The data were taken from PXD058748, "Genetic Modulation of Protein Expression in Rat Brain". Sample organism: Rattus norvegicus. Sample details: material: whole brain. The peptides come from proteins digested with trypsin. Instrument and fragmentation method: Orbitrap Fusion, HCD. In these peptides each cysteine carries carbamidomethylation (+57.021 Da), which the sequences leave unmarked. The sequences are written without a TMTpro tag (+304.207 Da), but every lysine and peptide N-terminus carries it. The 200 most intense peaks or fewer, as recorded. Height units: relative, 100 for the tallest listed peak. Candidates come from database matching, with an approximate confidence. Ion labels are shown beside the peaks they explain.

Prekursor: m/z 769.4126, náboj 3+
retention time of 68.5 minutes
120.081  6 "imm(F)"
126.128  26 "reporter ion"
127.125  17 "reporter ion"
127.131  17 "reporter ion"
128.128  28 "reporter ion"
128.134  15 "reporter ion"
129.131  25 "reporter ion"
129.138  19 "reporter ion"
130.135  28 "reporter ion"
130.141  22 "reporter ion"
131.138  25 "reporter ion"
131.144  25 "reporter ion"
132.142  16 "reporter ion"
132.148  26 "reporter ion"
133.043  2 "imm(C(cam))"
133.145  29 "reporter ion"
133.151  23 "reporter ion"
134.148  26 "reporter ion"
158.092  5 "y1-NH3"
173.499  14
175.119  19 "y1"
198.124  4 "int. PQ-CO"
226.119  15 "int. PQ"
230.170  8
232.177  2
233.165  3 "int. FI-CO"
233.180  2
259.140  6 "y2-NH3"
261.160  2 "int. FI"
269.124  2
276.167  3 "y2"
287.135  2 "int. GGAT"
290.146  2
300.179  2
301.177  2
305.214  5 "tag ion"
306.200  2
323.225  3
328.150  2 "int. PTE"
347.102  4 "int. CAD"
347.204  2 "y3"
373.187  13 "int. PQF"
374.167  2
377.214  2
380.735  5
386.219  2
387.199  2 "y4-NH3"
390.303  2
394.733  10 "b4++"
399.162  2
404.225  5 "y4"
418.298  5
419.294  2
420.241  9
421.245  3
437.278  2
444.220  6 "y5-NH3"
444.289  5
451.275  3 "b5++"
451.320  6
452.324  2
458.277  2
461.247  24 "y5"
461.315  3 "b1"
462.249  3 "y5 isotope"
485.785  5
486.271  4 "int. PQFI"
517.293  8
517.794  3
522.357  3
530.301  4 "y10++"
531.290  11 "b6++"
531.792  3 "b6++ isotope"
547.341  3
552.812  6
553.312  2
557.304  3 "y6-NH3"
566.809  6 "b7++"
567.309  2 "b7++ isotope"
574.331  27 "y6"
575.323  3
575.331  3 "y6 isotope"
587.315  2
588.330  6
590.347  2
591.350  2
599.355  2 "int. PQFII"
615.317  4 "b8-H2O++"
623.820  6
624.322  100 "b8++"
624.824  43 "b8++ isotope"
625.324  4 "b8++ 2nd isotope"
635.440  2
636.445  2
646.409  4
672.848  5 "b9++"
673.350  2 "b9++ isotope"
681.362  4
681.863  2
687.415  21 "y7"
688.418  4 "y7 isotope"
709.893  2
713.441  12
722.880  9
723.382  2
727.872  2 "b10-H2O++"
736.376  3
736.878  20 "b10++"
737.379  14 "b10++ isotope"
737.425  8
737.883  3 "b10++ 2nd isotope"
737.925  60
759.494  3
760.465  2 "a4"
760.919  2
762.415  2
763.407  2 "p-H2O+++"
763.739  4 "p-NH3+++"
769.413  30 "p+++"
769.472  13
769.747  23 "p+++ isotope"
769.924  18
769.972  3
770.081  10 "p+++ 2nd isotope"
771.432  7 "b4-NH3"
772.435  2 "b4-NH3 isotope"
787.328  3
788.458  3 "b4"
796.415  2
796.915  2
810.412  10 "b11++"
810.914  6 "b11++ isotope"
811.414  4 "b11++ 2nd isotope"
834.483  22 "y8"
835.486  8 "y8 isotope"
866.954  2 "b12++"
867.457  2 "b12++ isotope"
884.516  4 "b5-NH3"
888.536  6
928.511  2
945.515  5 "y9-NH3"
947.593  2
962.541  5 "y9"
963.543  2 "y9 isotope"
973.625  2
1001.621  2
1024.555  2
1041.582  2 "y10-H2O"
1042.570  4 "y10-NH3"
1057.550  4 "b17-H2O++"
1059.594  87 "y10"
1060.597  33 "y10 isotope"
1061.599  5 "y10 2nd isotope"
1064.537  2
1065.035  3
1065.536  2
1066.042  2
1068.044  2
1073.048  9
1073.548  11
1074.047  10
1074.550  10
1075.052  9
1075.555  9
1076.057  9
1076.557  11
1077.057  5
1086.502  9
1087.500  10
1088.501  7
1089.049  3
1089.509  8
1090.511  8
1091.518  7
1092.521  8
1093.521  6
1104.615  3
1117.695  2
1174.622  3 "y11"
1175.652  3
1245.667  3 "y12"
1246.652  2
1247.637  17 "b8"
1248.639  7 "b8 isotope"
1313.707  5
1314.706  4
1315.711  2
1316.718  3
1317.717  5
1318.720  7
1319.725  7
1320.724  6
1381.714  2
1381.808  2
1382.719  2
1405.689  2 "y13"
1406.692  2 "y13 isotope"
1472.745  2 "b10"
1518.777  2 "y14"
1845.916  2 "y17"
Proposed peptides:
- RPTEICADPQFIIGGATR (0.99)
Elemental formula: C94[13C]7H165N27[15N]2O30S | Matched intensity: 68% | From protein: Calpain-2 catalytic subunit (Capn2, Q07009) | Protein's organism: Rattus norvegicus
Apparently also in the isolation window: IEVIEIM(ox)TDR [z=2] - 290.146 = y2 | 547.341 = b2 | 646.409 = b3 | 759.494 = b4 | 888.536 = b5 | 1001.621 = b6